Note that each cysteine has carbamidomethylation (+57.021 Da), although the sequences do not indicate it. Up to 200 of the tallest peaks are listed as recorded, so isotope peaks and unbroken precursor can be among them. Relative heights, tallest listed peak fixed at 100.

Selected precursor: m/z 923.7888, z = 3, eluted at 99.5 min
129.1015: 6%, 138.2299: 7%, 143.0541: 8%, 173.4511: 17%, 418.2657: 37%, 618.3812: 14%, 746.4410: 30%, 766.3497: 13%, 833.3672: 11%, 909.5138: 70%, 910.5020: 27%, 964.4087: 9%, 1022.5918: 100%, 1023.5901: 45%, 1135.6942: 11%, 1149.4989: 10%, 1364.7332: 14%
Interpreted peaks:
418.2657	y4
618.3812	y6 +TV
746.4410	y7 +Q
909.5138	y8 +Y
1022.5918	y9 +L
1135.6942	y10 +I
1364.7332	y12 +DN
833.3672	b7
964.4087	b8 +M
1149.4989	b10 +NA
129.1015	y1-H2O
1023.5901	y9 iso1
Putative peptide: LKEEDM[+15.9949]AMNAQQDNILYQTVTGLK (80%) / LKEEDMAM[+15.9949]NAQQDNILYQTVTGLK (5%)

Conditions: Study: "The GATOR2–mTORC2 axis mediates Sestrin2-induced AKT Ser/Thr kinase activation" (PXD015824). The sample was prepared from Homo sapiens. Experimental condition: strain: HepG2; material: cell lysate; extract: anti-Flag pull-down; time: 24 h after adenovirus. Digestion enzyme: trypsin. The fragmentation method was HCD, and the measurements were made on Orbitrap Fusion.